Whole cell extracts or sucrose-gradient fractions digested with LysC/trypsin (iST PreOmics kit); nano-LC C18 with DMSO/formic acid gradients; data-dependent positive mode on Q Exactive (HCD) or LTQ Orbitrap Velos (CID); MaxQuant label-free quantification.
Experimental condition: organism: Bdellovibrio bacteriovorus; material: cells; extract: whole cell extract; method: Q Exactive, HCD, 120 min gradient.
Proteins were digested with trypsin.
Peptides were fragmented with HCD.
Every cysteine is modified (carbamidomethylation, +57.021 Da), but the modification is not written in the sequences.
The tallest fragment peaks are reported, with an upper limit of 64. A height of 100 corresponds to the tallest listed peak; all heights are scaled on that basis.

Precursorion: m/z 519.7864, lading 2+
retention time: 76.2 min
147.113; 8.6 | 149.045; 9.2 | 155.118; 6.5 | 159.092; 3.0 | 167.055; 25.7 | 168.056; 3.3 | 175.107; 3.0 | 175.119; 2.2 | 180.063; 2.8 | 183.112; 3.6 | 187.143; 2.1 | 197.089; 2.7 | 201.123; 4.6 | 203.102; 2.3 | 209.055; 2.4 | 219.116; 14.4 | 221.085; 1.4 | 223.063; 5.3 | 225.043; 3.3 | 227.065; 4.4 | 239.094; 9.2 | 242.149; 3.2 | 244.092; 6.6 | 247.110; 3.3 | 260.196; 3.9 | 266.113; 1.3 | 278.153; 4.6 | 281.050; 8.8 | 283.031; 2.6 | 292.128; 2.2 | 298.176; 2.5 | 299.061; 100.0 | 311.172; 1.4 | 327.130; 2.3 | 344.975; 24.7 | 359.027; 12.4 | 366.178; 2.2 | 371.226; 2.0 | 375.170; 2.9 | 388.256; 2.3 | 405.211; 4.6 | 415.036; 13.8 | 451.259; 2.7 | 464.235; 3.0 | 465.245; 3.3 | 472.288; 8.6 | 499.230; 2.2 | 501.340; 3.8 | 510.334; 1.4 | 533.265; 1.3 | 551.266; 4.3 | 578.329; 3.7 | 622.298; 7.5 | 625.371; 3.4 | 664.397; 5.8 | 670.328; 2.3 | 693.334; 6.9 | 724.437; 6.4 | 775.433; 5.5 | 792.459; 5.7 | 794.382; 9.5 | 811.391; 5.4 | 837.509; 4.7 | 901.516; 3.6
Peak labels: 147.113 = y(1) +K, 260.196 = y(2) +I, 388.256 = y(3) +Q, 501.340 = y(4) +L, 664.397 = y(5) +Y, 792.459 = y(6) +Q, 247.110 = b(2) +M(ox)V, 375.170 = b(3) +Q, 371.226 = y(3)-17, 775.433 = y(6)-17, 183.112 = b(2)-64, 311.172 = b(3)-64, 219.116 = a(2)
Sequence: M(ox)VQYLQIK (confidence 90%)
Modifications: oxidation on M1
Theoretical neutral mass: 1037.5580 Da
Organism: Bdellovibrio bacteriovorus
Precursor neutral mass: 1037.558 Da
Apparently also in the isolation window: DQTAASWMK, charge 2, m/z 519.24; its peaks: 244.092 = b(2), 278.153 = y(2), 464.235 = y(3), 551.266 = y(4), 622.298 = y(5), 693.334 = y(6), 794.382 = y(7)